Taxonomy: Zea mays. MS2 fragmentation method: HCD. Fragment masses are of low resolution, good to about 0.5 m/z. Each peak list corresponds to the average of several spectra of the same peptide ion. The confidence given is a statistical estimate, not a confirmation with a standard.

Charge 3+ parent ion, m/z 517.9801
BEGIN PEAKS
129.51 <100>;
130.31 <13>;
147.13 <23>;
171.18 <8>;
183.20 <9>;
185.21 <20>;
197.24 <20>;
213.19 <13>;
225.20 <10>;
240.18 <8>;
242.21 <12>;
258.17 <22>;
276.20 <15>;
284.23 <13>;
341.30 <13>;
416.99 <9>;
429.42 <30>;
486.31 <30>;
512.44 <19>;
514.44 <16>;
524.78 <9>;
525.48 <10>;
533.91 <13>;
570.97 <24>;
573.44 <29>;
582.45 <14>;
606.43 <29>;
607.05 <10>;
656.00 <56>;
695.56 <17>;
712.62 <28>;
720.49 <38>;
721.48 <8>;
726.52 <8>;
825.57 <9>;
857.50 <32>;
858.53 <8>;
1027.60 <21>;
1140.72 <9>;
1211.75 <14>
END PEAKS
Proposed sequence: KLVALGLHFSPLEK
Estimated confidence: near certain, 99%
Theoretical neutral mass: 1550.9184 Da | Bonds covered: 12 of 13
Annotated peaks:
BEGIN PEAKS
129.51 <100> [?];
130.31 <13> [?];
147.13 <23> [y1];
171.18 <8> [b3++];
183.20 <9> [?];
185.21 <20> [?];
197.24 <20> [?];
213.19 <13> [?];
225.20 <10> [b2-NH3];
240.18 <8> [?];
242.21 <12> [b2];
258.17 <22> [y2-H2O];
276.20 <15> [y2];
284.23 <13> [?];
341.30 <13> [b3];
416.99 <9> [b8++];
429.42 <30> [y7++];
486.31 <30> [y4];
512.44 <19> [?];
514.44 <16> [y9++];
524.78 <9> [b10-H2O++];
525.48 <10> [b5];
533.91 <13> [b10++];
570.97 <24> [y10++];
573.44 <29> [y5];
582.45 <14> [b6];
606.43 <29> [y11++];
607.05 <10> [?];
656.00 <56> [y12++];
695.56 <17> [b7];
712.62 <28> [y13++];
720.49 <38> [y6];
721.48 <8> [y6 13C];
726.52 <8> [?];
825.57 <9> [?];
857.50 <32> [y7];
858.53 <8> [y7 13C];
1027.60 <21> [y9];
1140.72 <9> [y10];
1211.75 <14> [y11]
END PEAKS